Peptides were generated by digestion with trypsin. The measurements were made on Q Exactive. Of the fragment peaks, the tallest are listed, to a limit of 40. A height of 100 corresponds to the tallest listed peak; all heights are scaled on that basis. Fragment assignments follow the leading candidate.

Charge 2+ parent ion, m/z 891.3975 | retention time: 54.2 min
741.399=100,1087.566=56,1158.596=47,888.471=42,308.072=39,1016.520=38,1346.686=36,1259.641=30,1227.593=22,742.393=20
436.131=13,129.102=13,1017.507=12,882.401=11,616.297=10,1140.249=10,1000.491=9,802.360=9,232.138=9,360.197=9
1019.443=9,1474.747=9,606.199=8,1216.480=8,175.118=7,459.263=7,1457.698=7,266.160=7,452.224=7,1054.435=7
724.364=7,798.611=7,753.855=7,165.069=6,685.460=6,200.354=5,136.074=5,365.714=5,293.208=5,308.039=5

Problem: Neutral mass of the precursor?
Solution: The expression (m/z − 1.00728) × 2 evaluates to 1780.780 Da.

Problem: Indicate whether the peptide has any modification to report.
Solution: Yes. Reportable: oxidation on M1 and carbamidomethylation on C2.

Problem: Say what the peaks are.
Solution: 175.118: y1 | 232.138: y2 | 308.072: b2 | 360.197: y3 | 436.131: b3 | 459.263: y4 | 606.199: b5-H2O | 724.364: y7-NH3 | 741.399: y7 | 882.401: precursor-H2O++ | 888.471: y8 | 1016.520: y9 | 1087.566: y10 | 1158.596: y11 | 1259.641: y12 | 1346.686: y13 | 1457.698: y14-NH3 | 1474.747: y14

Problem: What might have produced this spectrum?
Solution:
* M[+15.9949]C[+57.0215]QSTAAQFPNAVQGR [90%]